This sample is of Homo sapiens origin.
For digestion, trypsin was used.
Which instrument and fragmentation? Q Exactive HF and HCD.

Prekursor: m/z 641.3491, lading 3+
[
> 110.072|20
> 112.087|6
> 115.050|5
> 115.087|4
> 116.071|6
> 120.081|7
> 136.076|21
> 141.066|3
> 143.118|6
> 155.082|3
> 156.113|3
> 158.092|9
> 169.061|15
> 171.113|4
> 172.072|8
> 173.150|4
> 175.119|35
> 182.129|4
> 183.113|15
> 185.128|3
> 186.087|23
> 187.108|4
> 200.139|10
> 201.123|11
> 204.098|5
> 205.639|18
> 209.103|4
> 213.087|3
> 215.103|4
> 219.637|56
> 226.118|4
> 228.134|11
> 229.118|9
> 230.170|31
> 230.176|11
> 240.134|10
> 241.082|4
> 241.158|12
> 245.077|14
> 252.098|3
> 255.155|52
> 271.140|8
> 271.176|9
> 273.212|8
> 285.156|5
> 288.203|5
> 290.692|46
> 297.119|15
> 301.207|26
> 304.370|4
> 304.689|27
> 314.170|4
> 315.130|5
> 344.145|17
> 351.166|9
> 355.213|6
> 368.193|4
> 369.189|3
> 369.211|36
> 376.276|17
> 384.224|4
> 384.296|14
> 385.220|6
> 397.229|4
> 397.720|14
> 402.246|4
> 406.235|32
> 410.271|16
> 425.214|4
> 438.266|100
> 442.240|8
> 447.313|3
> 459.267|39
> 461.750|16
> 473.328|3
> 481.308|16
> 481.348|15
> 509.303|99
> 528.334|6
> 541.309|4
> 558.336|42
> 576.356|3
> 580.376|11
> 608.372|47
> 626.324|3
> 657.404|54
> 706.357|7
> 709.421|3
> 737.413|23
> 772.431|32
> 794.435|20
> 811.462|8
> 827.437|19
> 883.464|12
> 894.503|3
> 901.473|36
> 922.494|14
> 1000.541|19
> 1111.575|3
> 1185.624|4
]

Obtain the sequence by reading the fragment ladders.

A neutral mass of 1921.025 Da follows from the precursor at m/z 641.3491 with charge 3+.

Take water plus a proton (19.018) as the start and read the y series from the C-terminus:
y1 175.119: +156.101 = R
y2 288.203: +113.084 = L/I
y3 402.246: +114.043 = N
y4 459.267: +57.021 = G
y5 558.336: +99.069 = V
y6 657.404: +99.068 = V
y7 772.431: +115.027 = D
y8 901.473: +129.042 = E
y9 1000.541: +99.068 = V
y11 1185.624: +185.083 = a gap consistent with A + N, or G + Q
Spacing between the final y ion and MH+: 736.41 = a gap that this step does not resolve

b ions, from the N-terminus, starting at a proton (1.007):
b1 301.207: +300.200 = A with the terminal +229.16
b2 438.266: +137.059 = H
b3 509.303: +71.037 = A
b4 608.372: +99.069 = V
b5 737.413: +129.041 = E
b6 794.435: +57.022 = G
b7 922.494: +128.059 = Q

Result: [TMT6plex]-AHAVEGQVEDVVGNLR, 1921.022 Da (calculated). The mass differences alone cannot distinguish L from I.

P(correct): 0.99
Identified fragments: y(1) (175.119) | y(2) (288.203) | y(3) (402.246) | y(4) (459.267) | y(5) (558.336) | y(6) (657.404) | y(7) (772.431) | y(8) (901.473) | y(9) (1000.541) | y(11) (1185.624) | b(1) (301.207) | b(2) (438.266) | b(2)++ (219.637) | b(3) (509.303) | b(3)++ (255.155) | b(4) (608.372) | b(4)++ (304.689) | b(5) (737.413) | b(5)++ (369.211) | b(6) (794.435) | b(6)++ (397.720) | b(7) (922.494) | b(7)++ (461.750) | y(1)-NH3 (158.092) | y(2)-NH3 (271.176) | y(3)-NH3 (385.220) | y(4)-NH3 (442.240) | y(5)-NH3 (541.309) | y(8)-H2O (883.464) | y(10)-NH3 (1111.575) | a(1) (273.212) | a(2) (410.271) | a(3) (481.308) | a(4) (580.376) | a(5) (709.421) | a(7) (894.503) | int(AV-CO) (143.118) | int(AV) (171.113) | int(GN) (172.072) | int(GQ) (186.087) | int(DV-CO) (187.108) | int(QV-CO) (200.139) | int(VE-CO) (201.123) | int(HA) (209.103) | int(DV) (215.103) | int(QV) (228.134) | int(VE) (229.118) | int(ED) (245.077) | int(VGN) (271.140) | int(GQV) (285.156) | int(EGQ-H2O) (297.119) | int(DVV) (314.170) | int(EGQ) (315.130) | int(VED) (344.145) | int(VGNL) (384.224) | imm H (110.072) | imm R-NH3 (112.087) | cleaved tag (230.170)